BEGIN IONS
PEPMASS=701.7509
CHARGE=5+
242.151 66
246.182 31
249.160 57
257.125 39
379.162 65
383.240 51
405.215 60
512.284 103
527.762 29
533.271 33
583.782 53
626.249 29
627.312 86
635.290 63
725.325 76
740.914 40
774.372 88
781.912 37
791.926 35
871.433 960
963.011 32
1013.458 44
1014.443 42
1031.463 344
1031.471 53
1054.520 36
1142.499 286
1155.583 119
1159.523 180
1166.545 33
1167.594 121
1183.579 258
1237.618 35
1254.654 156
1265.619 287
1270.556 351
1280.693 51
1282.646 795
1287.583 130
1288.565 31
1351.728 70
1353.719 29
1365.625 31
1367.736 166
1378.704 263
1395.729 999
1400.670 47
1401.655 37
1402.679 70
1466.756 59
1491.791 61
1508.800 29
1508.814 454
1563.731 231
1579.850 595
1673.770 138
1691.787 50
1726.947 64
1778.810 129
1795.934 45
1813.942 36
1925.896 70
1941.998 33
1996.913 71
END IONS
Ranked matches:
- [+57.0215]-DLGEEHFKGLVLIAFSQYLQQC[+57.0215]PFDEHVK, probability 0.55
- DLGEEHFK[+57.0215]GLVLIAFSQYLQQC[+57.0215]PFDEHVK, probability 0.10
Positional isomers that this scan does not fully resolve.
Precursor neutral mass: 3503.718 Da
What each peak is (top candidate): 242.151 = int. LQ | 246.182 = y2 | 257.125 = int. QQ | 379.162 = int. SQY | 383.240 = y3 | 405.215 = int. QYL | 512.284 = y4 | 533.271 = int. QYLQ | 583.782 = b10-NH3^2 | 627.312 = y5 | 635.290 = y10-H2O^2 | 725.325 = int. PFDEHV | 774.372 = y6 | 781.912 = b14-NH3^2 | 871.433 = y7 | 963.011 = b17-NH3^2 | 1013.458 = b8 | 1014.443 = y8-NH3 | 1031.463 = y8 | 1142.499 = y9-NH3 | 1155.583 = a10 | 1159.523 = y9 | 1166.545 = b10-NH3 | 1183.579 = b10 | 1254.654 = a11 | 1265.619 = b11-NH3 | 1270.556 = y10-NH3 | 1282.646 = b11 | 1287.583 = y10 | 1367.736 = a12 | 1378.704 = b12-NH3 | 1395.729 = b12 | 1400.670 = y11 | 1491.791 = b13-NH3 | 1508.814 = b13 | 1563.731 = y12 | 1579.850 = b14 | 1673.770 = y13-H2O | 1691.787 = y13 | 1726.947 = b15 | 1778.810 = y14 | 1795.934 = b16-H2O | 1813.942 = b16 | 1925.896 = y15 | 1941.998 = b17 | 1996.913 = y16

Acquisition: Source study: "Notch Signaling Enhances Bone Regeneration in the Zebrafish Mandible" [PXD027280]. The sample material stems from Danio rerio. Conditions of this sample: material: regenerating mandible tissue. Proteins were subjected to digestion with trypsin. Measurements were performed with Q Exactive HF as the instrument. Fragment peaks have been charge-reduced to 1+ wherever their charge could be determined.